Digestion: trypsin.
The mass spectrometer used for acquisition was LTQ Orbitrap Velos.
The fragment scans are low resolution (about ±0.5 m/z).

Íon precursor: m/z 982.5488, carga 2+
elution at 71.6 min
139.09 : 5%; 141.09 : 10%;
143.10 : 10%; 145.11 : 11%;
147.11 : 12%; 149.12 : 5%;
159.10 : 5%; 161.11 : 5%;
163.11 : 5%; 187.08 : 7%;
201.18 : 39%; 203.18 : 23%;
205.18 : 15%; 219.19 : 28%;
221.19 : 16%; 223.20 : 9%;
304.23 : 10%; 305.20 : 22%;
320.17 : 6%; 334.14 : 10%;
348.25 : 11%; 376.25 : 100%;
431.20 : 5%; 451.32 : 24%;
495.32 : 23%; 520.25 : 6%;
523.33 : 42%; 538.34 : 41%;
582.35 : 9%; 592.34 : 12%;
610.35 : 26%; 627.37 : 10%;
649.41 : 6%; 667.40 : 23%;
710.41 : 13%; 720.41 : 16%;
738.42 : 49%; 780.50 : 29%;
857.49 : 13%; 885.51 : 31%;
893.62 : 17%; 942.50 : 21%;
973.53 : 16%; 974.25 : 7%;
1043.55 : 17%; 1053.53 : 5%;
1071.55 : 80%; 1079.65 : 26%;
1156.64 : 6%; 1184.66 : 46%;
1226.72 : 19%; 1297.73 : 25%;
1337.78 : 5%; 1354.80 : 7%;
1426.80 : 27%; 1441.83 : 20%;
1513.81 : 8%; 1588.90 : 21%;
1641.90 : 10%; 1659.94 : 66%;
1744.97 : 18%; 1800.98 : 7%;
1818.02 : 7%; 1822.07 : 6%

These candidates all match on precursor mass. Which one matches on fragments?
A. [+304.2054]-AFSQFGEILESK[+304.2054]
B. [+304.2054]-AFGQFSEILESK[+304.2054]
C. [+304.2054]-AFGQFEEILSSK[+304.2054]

Option A: [+304.2054]-AFSQFGEILESK[+304.2054].

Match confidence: 0.99
Interpreted peaks: [(451.32, "y1"), (538.34, "y2"), (667.40, "y3"), (780.50, "y4"), (893.62, "y5"), (1079.65, "y7"), (1226.72, "y8"), (1354.80, "y9"), (1441.83, "y10"), (1588.90, "y11"), (376.25, "b1"), (523.33, "b2"), (610.35, "b3"), (738.42, "b4"), (885.51, "b5"), (942.50, "b6"), (1071.55, "b7"), (1184.66, "b8"), (1297.73, "b9"), (1426.80, "b10"), (1513.81, "b11"), (520.25, "y2-H2O"), (649.41, "y3-H2O"), (1337.78, "y9-NH3"), (592.34, "b3-H2O"), (720.41, "b4-H2O"), (1053.53, "b7-H2O"), (348.25, "a1"), (495.32, "a2"), (582.35, "a3"), (710.41, "a4"), (857.49, "a5"), (1043.55, "a7"), (1156.64, "a8"), (973.53, "precursor-H2O^2")]